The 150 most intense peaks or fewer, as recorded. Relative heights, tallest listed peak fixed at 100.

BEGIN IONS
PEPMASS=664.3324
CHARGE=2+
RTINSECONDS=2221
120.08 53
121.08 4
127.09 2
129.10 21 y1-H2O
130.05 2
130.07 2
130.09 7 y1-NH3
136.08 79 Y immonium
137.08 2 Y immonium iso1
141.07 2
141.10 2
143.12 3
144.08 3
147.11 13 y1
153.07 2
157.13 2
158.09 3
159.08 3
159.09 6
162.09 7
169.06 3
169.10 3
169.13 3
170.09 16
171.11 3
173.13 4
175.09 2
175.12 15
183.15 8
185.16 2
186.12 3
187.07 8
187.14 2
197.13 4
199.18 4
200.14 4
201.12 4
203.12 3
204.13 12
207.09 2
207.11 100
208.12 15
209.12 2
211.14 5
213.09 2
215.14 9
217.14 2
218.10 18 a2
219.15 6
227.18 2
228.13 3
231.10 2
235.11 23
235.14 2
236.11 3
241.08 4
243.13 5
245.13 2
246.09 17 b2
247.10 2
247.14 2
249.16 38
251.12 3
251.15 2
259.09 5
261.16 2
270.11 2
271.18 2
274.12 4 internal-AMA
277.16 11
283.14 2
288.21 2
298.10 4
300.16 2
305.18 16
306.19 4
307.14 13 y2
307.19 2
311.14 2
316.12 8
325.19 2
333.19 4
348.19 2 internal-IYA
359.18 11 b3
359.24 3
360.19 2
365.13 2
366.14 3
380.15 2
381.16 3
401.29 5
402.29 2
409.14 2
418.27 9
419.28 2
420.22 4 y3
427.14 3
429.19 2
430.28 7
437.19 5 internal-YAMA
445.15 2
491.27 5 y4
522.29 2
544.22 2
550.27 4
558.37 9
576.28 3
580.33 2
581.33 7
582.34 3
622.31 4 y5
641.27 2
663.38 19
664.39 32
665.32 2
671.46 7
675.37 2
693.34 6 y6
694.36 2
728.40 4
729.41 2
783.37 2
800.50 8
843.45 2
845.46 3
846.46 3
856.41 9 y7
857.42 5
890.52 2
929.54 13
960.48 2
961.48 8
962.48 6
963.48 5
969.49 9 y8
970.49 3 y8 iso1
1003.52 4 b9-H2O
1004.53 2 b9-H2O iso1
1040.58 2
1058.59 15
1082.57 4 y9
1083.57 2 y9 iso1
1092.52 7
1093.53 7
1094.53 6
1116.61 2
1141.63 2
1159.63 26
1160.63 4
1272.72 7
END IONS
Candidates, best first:
1. NMIIYAMAIC[Carbamidomethyl]K: 99%
Calculated mass: 1326.6498 Da | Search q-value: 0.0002 | Precursor neutral mass: 1326.650 Da | Stretches of unproven order: N1-M2
Probably mixed in: YLEGEELTEEEIKAALR, 3+, precursor 665.01. Ions: 175.12 = y1, 277.16 = b2, 288.21 = y2, 359.24 = y3, 430.28 = y4, 558.37 = y5, 671.46 = y6, 800.50 = y7, 929.54 = y8, 1058.59 = y9, 1159.63 = y10, 1272.72 = y11

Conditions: Protein digestion was performed with trypsin. Measured on Q Exactive HF (HCD).